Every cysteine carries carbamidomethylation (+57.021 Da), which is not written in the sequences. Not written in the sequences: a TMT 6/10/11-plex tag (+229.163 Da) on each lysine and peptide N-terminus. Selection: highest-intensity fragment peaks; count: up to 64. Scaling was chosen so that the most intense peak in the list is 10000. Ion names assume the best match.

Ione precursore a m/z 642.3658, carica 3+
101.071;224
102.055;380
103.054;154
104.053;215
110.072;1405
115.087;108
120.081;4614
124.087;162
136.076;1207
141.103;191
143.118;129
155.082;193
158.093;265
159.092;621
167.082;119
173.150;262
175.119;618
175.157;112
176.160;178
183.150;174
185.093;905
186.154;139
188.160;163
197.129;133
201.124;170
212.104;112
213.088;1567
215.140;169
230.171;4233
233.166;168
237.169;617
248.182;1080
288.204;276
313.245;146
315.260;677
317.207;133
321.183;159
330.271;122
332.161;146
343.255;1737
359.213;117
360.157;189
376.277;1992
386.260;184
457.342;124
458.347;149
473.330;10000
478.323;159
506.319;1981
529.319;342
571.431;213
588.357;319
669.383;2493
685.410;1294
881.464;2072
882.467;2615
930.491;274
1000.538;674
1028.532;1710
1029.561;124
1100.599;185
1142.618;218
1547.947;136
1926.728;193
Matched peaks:
ion	m/z
y1	376.277
y2	473.330
y2^2	237.169
y3	588.357
y4	685.410
b1	343.255
b2	506.319
b3	669.383
b5	881.464
b6	1028.532
a1	315.260
a2	478.323
a6	1000.538
internal PD-CO	185.093
internal VP	197.129
internal PD	213.088
internal PDF	360.157
imm F	120.081
imm Y	136.076
intact tag	230.171
First choice: IYYPDFIVPDPK
Estimated confidence: very high, 99%
Mods: only the fixed ones; Precursor mass error: +0.2 ppm; Intensity explained: 74%; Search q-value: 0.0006; Protein: DNA ligase 3 (LIG3, P49916); Protein positions: 766-777; Taxon: Homo sapiens; Observed mass: 1924.076 Da; Stretches of unproven order: P4-D5, I7-V8

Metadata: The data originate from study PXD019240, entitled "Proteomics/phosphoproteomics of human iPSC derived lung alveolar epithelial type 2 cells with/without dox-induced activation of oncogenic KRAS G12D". This one is from Homo sapiens. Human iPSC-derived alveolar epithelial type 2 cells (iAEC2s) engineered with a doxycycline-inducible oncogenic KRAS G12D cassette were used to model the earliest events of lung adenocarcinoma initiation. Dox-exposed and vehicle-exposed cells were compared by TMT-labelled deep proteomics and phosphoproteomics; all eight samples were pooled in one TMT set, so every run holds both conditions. The peptides result from digestion with trypsin. The peptides were measured on Q Exactive HF-X. Note that fragments of known charge are reported as if singly charged.